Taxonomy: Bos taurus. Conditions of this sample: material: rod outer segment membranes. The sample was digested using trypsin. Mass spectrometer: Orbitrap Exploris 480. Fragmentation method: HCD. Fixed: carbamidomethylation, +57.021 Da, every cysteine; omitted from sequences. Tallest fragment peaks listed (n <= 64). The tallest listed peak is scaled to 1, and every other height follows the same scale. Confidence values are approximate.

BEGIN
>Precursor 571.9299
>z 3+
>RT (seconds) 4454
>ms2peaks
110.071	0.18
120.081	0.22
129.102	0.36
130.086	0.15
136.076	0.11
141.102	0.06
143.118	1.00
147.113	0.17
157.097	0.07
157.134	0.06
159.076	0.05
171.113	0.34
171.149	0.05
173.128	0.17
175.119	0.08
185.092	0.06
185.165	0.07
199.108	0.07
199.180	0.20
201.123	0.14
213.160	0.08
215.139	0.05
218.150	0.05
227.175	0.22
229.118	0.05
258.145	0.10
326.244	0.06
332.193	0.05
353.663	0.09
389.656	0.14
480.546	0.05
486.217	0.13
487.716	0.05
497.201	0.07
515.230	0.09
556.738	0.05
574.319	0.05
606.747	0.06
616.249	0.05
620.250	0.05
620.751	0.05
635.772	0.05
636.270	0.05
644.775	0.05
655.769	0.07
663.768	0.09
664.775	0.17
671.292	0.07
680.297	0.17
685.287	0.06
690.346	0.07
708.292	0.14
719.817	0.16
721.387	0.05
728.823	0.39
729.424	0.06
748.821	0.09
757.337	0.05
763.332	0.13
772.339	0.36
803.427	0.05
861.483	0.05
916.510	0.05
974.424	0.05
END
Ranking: no peptide assigned
Precursor neutral mass: 1712.768 Da